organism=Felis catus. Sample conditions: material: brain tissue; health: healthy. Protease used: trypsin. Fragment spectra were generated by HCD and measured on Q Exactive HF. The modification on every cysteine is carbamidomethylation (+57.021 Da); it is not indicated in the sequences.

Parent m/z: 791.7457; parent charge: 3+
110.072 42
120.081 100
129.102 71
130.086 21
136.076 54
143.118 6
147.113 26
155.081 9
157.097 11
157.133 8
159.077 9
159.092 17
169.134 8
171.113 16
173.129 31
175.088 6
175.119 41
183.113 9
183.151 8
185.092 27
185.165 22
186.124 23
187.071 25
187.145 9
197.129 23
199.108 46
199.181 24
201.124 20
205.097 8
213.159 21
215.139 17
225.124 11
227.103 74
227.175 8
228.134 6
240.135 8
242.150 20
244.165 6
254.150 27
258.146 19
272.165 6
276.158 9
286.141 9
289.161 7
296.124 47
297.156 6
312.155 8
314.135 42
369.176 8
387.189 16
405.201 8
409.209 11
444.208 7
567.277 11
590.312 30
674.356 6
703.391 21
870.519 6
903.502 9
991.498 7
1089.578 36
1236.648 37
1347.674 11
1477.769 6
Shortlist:
1) (-17.03)-QLSPESLGTLQFGELSLGKEEK | firm
Mods: cyclisation to pyroglutamate on the N-terminus | Elemental formula: C105H169N25O37 | Monoisotopic mass: 2372.2111 Da | Bonds covered: 12 of 21 | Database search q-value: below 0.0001 | Protein: Microtubule associated protein 1A (MAP1A, A0ABI7Z5R3) | Residues: 1453-1474 | Neutral mass: 2372.215 Da | Stretches of unproven order: Q1-L2, E5-T9, L10-Q11, G13-E14, L15-S16, G18-K19
Assignments: 120.08 immonium F, 129.10 y1-H2O, 130.09 y1-NH3, 147.11 y1, 197.13 a2, 225.12 b2, 258.15 y2-H2O, 276.16 y2, 296.12 internal SPE-H2O, 312.16 b3, 314.14 internal SPE, 387.19 y3-H2O, 405.20 y3, 409.21 b4, 444.21 internal GKEE, 590.31 y5, 674.36 y12-NH3++, 703.39 y6, 903.50 y8, 991.50 b10-H2O, 1089.58 y10, 1236.65 y11, 1347.67 y12-NH3, 1477.77 y13